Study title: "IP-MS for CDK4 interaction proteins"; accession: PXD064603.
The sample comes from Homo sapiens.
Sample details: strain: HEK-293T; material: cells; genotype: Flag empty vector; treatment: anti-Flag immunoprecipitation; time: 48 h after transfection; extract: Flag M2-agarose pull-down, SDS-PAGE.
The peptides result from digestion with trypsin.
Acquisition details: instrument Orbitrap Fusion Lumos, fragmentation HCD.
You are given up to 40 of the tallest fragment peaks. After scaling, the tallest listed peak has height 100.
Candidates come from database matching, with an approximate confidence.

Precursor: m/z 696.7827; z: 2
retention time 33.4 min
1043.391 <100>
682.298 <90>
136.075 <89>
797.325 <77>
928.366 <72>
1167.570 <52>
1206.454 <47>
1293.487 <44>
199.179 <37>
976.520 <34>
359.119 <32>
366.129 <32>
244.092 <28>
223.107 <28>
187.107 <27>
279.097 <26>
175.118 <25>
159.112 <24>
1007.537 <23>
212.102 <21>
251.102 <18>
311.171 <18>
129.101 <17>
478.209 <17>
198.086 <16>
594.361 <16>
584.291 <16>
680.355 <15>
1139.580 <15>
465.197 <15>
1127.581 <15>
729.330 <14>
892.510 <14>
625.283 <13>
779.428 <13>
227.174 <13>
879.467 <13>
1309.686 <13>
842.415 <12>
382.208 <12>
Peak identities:
mz,ion
175.118,y1
478.209,y3
625.283,y4
682.298,y5
797.325,y6
928.366,y7
1043.391,y8
1206.454,y9
1293.487,y10
187.107,b2
465.197,b4
159.112,a2
223.107,int. SY-CO
251.102,int. SY
279.097,int. YD
366.129,int. SYD
136.075,imm Y
Suggested sequence: VSYDMDGFC(pam)ER (moderate, 75%); or none of these (very weak, 25%)